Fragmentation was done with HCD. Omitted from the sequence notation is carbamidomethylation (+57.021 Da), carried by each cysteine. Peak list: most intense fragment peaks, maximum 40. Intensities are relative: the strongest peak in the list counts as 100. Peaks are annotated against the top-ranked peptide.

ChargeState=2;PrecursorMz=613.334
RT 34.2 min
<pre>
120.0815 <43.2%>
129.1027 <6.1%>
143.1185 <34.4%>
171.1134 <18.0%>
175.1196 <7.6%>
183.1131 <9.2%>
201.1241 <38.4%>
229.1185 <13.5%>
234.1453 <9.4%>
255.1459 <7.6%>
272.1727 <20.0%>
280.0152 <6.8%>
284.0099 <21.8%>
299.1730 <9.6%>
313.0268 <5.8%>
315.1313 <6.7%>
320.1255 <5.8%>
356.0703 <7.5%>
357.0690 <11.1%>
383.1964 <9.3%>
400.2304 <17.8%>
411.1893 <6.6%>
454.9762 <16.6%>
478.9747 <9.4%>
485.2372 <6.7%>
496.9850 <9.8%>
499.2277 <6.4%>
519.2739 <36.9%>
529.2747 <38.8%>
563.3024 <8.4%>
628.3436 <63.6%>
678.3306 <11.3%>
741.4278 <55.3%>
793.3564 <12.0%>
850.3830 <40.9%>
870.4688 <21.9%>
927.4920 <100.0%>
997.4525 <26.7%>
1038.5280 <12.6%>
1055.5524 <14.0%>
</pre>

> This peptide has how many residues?
Residues: 11.

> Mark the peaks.
y1+ +R	175.1196
y2+ +P	272.1727
y3+ +Q	400.2304
y4+ +E	529.2747
y5+ +V	628.3436
y6+ +I	741.4278
y7+ +E	870.4688
y8+ +G	927.4920
y9+ +Q	1055.5524
b2+ +GL	171.1134
b3+ +Q	299.1730
b5+ +GE	485.2372
y2-NH3+	255.1459
y9-NH3+	1038.5280
y9-H2O++	519.2739
a2+	143.1185
int(VE-CO)	201.1241
int(VE)	229.1185
int(QGE)	315.1313

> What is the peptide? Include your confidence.
#1 GLQGEIVEQPR (0.99)

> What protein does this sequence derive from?
Trafficking protein particle complex subunit 9 (TRAPPC9, Q96Q05), residues 119 to 129.

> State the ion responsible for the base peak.
m/z 927.4920 is labelled y8+, which refers to the last 8 residues (GEIVEQPR), charge 1+.

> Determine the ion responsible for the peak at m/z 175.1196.
m/z 175.1196 is y1+: the last residue (R), charge 1+.